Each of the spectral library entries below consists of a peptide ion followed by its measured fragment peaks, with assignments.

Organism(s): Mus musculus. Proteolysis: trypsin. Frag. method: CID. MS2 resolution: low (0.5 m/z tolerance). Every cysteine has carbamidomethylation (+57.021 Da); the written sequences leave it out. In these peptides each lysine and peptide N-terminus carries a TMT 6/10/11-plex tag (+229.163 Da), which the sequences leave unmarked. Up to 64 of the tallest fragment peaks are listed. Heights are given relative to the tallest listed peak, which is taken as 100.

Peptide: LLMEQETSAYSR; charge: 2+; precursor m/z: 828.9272
315.23	18	a1
343.18	46	b1
428.27	8	a2
456.32	42	b2
487.28	13	?
496.12	9	y4
563.23	15	?
572.24	7	?
583.23	9	y5
587.23	32	b3
588.37	7	b3 M+1
607.69	8	?
666.01	6	y6-H2O
684.15	56	y6
688.12	9	a4
711.57	10	?
716.30	59	b4
717.33	7	b4 M+1
721.32	7	?
759.59	14	?
775.68	20	?
790.60	10	?
793.66	22	?
795.30	9	?
798.22	8	?
802.42	94	?
804.22	6	?
806.82	28	?
807.73	25	?
810.80	10	?
812.25	7	?
813.45	33	y7
816.80	14	?
817.82	10	?
819.86	100	p-H2O 2+
820.91	8	?
844.16	17	b5
872.64	12	?
924.26	7	y8-NH3
941.22	49	y8
949.14	6	?
973.30	38	b6
980.78	7	?
1052.28	7	y9-H2O
1070.25	35	y9
1071.16	7	y9 M+1
1074.38	14	b7
1161.25	7	b8
1162.27	8	?
1201.21	56	y10
1202.17	11	y10 M+1
1214.38	14	b9-H2O
1232.35	19	b9
1314.39	77	y11
1315.48	17	y11 M+1
1395.42	13	b10
1427.48	14	?
1482.91	17	?
1498.41	17	?
1499.58	23	?
1500.53	15	?
1501.47	22	?
1502.56	18	?
1503.56	6	?
Confidence: 99%

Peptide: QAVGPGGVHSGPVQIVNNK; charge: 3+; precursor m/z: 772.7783
376.18	5	y1
446.30	4	?
456.71	4	?
472.37	4	y2-H2O
473.44	10	?
501.29	5	?
516.81	13	b9 2+
528.46	6	b3
560.46	14	b10 2+
579.80	10	b11-H2O 2+
585.36	4	b4
588.77	12	b11 2+
604.25	11	y3
642.87	5	y10 2+
660.13	4	?
672.87	5	?
686.66	9	?
687.36	7	?
702.35	4	?
703.60	37	y4
711.51	9	y11 2+
719.12	100	?
720.53	9	?
722.69	5	?
729.29	5	?
732.86	9	?
737.06	8	?
738.10	15	?
740.13	7	?
740.87	4	?
742.32	6	?
746.27	18	?
747.04	17	?
751.22	35	b14 2+
754.69	8	?
758.07	8	?
759.16	6	?
761.20	25	y12 2+
763.52	16	?
764.30	7	?
766.90	50	p-H2O 3+
767.92	6	?
793.37	4	?
807.55	22	b15 2+
816.44	9	y5
857.11	22	b16 2+
858.10	4	?
866.44	4	y15 2+
867.44	6	?
872.85	12	?
895.36	19	y16 2+ or b8
914.37	15	b17 2+
923.27	5	?
944.58	9	y6
970.91	8	?
979.95	4	y18 2+
1032.46	7	b9
1035.26	5	?
1043.63	6	y7
1079.83	13	?
1081.34	7	?
1140.76	12	y8
1197.77	9	y9
1284.82	8	y10
Confidence: 99%

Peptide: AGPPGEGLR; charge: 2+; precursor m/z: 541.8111
175.21	13	y1
230.28	23	?
273.27	15	a1
301.28	26	b1
310.22	6	?
328.33	8	y3-NH3
330.30	3	a2
345.31	68	y3
346.10	5	?
358.29	28	b2
359.21	2	b2 M+1
369.76	3	?
376.33	5	?
398.43	8	?
422.78	3	?
449.28	3	?
455.28	10	b3
457.85	13	?
473.23	4	?
485.12	4	?
489.29	7	?
490.16	3	?
496.19	2	?
497.16	3	?
502.81	15	?
506.59	17	?
508.78	3	?
510.16	16	?
511.86	3	?
515.46	7	?
516.38	3	?
520.71	16	?
524.05	19	?
525.70	3	?
526.87	10	?
529.97	5	?
531.17	4	?
532.90	57	p-H2O 2+
535.89	8	?
568.97	3	?
590.38	3	?
609.28	8	b5
628.26	6	?
707.24	3	?
708.29	3	?
709.34	5	?
710.36	12	?
725.34	28	y7
726.51	3	y7 M+1
733.72	3	?
734.65	3	?
738.42	100	b6
782.40	46	y8
783.37	7	y8 M+1
795.32	33	b7
841.53	3	?
853.41	19	?
880.52	8	a8
908.54	35	b8
924.38	13	?
925.42	33	?
926.43	19	?
927.39	21	?
928.58	26	?
Confidence: 99%

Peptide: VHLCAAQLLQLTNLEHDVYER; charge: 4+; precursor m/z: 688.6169
324.62	9	?
329.10	7	b1
356.09	9	?
360.36	12	?
370.29	23	b4 2+
376.17	18	?
405.78	30	b5 2+
441.29	29	b6 2+
449.82	13	?
466.15	33	b2
467.12	10	?
489.19	12	?
491.19	9	?
505.38	98	b7 2+
547.73	12	?
561.84	100	b8 2+
566.05	7	?
571.04	6	?
579.08	11	?
587.78	7	y9 2+
602.25	6	?
618.50	34	b9 2+
638.41	37	y10 2+
646.41	6	?
651.25	7	?
655.43	6	?
658.86	11	?
660.31	11	?
662.39	13	?
666.54	8	?
668.49	14	?
671.08	25	?
674.32	16	?
675.48	9	?
676.99	17	?
679.65	28	?
681.16	13	y5
682.51	24	b10 2+
694.91	10	y11 2+
724.89	9	?
731.21	10	?
739.05	18	b11 2+
748.07	8	?
749.96	20	?
750.66	11	?
755.01	44	?
757.07	7	?
758.91	49	y12 2+
760.61	7	?
762.88	39	y19 3+ or b18 3+
792.63	17	?
815.05	41	?
815.79	58	y13 2+
818.09	10	?
872.14	45	y14 2+
881.09	7	?
927.38	13	?
936.26	53	y15 2+
971.58	38	y16 2+
989.45	7	?
998.32	8	?
1007.24	48	y17 2+
1048.29	7	?
1087.30	17	y18 2+
Confidence: 99%

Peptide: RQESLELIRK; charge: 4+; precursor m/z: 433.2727
175.14	4	?
193.69	2	?
230.16	26	?
231.15	2	?
243.63	2	?
258.12	2	?
266.76	2	?
308.31	3	?
313.28	2	?
322.16	7	?
322.90	2	?
343.33	3	?
357.20	2	?
365.80	3	?
376.09	9	y1
376.93	3	y1 M+1
379.83	33	y4 2+
397.22	4	?
401.74	2	?
403.16	4	?
404.30	2	?
407.08	3	?
408.71	7	?
412.31	16	?
413.89	2	?
415.42	4	?
416.34	6	?
418.42	6	?
421.25	3	?
422.40	18	b5 2+
424.25	6	?
425.01	5	?
425.98	5	?
427.11	4	?
427.71	3	?
428.87	9	p-H2O 4+
442.92	2	?
444.36	10	y5 2+
452.41	7	?
458.38	100	?
472.85	5	?
486.66	23	b6 2+
487.47	15	?
497.15	2	?
501.12	14	y6 2+
515.15	5	?
516.12	3	?
520.00	7	?
525.40	51	?
534.50	6	?
535.58	2	?
543.34	21	b7 2+
544.05	11	?
544.72	15	y7 2+
578.05	3	?
579.11	2	?
599.80	6	?
600.51	2	?
608.87	4	?
672.77	3	?
691.26	4	?
692.17	2	?
709.07	2	?
711.14	2	?
Confidence: 99%